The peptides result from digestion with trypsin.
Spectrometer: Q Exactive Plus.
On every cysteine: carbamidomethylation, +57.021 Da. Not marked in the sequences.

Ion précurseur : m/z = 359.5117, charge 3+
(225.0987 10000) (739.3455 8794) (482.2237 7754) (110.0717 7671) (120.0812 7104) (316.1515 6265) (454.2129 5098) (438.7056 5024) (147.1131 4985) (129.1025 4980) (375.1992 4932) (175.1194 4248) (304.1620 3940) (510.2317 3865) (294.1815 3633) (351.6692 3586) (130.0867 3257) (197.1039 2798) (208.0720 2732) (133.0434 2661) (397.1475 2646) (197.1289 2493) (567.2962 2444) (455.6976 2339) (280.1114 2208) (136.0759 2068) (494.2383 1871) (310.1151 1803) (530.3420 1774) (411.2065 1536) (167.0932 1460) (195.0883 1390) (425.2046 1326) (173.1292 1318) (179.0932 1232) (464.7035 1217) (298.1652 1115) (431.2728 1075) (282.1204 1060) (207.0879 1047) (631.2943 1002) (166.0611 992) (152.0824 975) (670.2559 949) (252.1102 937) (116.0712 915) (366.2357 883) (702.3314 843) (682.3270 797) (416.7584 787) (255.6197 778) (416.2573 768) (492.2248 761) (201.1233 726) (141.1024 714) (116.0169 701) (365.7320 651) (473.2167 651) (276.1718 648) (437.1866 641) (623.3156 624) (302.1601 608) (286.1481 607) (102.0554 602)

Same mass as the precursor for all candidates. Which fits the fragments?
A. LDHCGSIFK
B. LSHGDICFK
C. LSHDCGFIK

It is B, LSHGDICFK. Matching b and y ions: 4 for A, 12 for B and 6 for C.

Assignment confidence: very high
Peak labels:
110.0717: Imm-H
120.0812: Imm-F
129.1025: y1-H2O+
130.0867: y1-NH3+
133.0434: Imm-C(cam)
147.1131: y1+
167.0932: int HG-CO
173.1292: a2+
195.0883: int HG
197.1039: int SH-CO
201.1233: b2+
207.0879: int SH-H2O
225.0987: int SH
255.6197: b5++
276.1718: y2-H2O+
282.1204: int SHG
294.1815: y2+
310.1151: int HGD
397.1475: int SHGD
437.1866: y3-NH3+
438.7056: y7++
454.2129: y3+
473.2167: y8-H2O++
482.2237: y8++
492.2248: b5-H2O+
510.2317: b5+
567.2962: y4+
623.3156: b6+
682.3270: y5+
739.3455: y6+
Likely co-fragmented peptide: HNLEHAFNVAER/4 at m/z 359.93, with y1+ 175.1194, b2+ 252.1102, y2+ 304.1620, y3+ 375.1992, b4+ 494.2383, b5+ 631.2943, b6+ 702.3314